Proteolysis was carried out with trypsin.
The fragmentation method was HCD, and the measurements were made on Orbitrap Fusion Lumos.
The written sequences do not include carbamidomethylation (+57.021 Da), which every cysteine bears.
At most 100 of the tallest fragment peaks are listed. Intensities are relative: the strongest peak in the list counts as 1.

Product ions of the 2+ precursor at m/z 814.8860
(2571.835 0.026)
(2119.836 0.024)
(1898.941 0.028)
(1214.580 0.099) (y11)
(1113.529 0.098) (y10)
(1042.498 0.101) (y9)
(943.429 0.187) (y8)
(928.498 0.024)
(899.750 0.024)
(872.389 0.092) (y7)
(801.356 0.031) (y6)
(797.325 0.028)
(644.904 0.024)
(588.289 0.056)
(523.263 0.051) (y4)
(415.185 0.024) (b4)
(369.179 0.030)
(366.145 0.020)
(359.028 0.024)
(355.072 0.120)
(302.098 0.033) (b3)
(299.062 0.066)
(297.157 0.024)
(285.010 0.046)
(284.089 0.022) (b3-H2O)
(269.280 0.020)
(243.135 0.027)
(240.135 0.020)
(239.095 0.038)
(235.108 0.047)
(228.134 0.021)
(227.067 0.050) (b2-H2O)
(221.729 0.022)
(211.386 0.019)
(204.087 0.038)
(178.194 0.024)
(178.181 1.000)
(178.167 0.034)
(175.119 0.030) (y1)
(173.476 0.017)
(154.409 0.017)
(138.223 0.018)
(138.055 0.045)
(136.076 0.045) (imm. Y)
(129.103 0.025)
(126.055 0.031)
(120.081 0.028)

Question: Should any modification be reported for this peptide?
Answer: Modifications to report: none.

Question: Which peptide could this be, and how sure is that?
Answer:
1. EDGLTAVAAYDYQGR (confidence 0.99)